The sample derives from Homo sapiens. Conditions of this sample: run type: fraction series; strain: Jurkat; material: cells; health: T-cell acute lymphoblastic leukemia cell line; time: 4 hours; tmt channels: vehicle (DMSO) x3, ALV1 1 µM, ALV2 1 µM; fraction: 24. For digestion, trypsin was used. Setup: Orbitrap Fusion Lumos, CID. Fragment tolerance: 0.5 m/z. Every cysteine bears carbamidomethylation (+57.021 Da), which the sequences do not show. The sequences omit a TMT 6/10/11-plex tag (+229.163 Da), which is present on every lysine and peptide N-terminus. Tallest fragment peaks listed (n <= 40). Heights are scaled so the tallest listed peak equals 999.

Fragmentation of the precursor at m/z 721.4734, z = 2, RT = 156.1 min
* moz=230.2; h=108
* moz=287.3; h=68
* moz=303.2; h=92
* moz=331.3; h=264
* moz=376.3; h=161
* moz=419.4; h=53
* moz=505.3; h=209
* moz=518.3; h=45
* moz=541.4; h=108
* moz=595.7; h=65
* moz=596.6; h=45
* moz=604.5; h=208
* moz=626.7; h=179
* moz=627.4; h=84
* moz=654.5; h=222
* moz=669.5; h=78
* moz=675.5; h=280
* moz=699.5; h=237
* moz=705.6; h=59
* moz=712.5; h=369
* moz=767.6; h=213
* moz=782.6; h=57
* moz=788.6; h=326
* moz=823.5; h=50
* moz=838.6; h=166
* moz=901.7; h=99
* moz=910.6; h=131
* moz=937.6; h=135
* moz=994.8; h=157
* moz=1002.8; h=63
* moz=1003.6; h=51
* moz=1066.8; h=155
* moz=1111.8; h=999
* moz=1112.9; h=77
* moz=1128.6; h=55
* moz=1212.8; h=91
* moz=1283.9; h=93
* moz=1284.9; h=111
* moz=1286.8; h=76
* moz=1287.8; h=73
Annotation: {"y1 +K": 376.3, "y2 +E": 505.3, "y3 +V": 604.5, "y4 +A": 675.5, "y5 +L": 788.6, "y6 +I": 901.7, "y8 +PL": 1111.8, "b1 +T": 331.3, "b3 +PL": 541.4, "b4 +I": 654.5, "b5 +L": 767.6, "b6 +A": 838.6, "b7 +V": 937.6, "b8 +E": 1066.8, "a1": 303.2, "parent-H2O 2+": 712.5, "y8 M+1": 1112.9}
Candidates, best first:
- TPLILAVEK: 99%
Modified residues: only the fixed ones | Molecular formula: C62[13C]8H122N12[15N]2O17 | Precursor mass error: +0.1 ppm | Intensity explained: 67% | Bonds covered: 7 of 8 | Protein's organism: Homo sapiens